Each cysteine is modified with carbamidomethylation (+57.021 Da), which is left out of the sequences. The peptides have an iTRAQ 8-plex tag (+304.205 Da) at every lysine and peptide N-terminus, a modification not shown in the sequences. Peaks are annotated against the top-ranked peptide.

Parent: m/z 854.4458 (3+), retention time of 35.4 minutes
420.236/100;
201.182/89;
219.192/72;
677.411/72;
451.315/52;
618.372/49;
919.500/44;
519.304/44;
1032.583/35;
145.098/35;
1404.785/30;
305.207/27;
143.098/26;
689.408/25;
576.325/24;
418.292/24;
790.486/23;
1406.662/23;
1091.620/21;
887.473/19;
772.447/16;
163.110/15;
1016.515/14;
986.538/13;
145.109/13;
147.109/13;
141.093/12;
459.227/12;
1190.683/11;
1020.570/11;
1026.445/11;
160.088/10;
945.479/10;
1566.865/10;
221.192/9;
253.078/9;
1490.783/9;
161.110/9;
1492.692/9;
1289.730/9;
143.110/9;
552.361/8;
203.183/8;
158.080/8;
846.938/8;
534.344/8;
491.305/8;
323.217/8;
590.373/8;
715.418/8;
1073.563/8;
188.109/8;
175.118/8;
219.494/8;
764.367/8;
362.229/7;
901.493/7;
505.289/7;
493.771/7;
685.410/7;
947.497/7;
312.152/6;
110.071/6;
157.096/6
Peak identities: 451.315 -> y1 +K | 552.361 -> y2 +T | 715.418 -> y3 +Y | 945.479 -> y5 +DD | 1016.515 -> y6 +A | 505.289 -> b2 +AE | 576.325 -> b3 +A | 772.447 -> b5 +PV | 887.473 -> b6 +D | 986.538 -> b7 +V | 1073.563 -> b8 +S | 534.344 -> y2-H2O
Best hit: AEAPVDVSGGTASVADDYTK - 0.90
Mods: only the fixed ones
Elemental formula: C96[13C]14H177N27[15N]2O40
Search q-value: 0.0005
Species: Penaeus vannamei

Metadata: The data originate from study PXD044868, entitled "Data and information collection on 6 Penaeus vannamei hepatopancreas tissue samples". Species of origin: Penaeus vannamei. Conditions of this sample: material: hepatopancreas; treatment: white spot syndrome virus infection; time: 12 h post infection. For digestion, trypsin was used. Mass spectrometer used: Q Exactive HF.